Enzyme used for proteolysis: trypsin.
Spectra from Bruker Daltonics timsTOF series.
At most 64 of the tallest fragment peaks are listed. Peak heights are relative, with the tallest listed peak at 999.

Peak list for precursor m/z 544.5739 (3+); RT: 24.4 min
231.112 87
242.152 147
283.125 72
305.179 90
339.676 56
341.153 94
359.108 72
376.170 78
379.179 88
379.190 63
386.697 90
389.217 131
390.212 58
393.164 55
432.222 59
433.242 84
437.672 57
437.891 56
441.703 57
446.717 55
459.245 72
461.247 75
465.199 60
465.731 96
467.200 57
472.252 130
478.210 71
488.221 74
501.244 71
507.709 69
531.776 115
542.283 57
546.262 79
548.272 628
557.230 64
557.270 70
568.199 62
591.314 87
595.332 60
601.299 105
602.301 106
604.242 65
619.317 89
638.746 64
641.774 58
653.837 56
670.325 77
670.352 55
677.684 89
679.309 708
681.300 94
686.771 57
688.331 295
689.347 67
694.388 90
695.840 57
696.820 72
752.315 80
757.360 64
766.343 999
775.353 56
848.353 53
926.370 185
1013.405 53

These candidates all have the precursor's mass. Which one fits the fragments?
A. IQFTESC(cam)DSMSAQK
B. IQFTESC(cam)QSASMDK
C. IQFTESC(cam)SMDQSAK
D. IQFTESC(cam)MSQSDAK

The answer is C.

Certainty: secure, 99%
Ion assignments: 242.152: b2, 305.179: y3, 389.217: b3, 433.242: y4, 465.199: FTES internal, 472.252: b4-H2O, 548.272: y5, 591.314: a5, 601.299: b5-H2O, 619.317: b5, 679.309: y6, 686.771: y12-H2O++, 688.331: b6-H2O, 766.343: y7, 848.353: b7-H2O, 926.370: y8, 1013.405: y9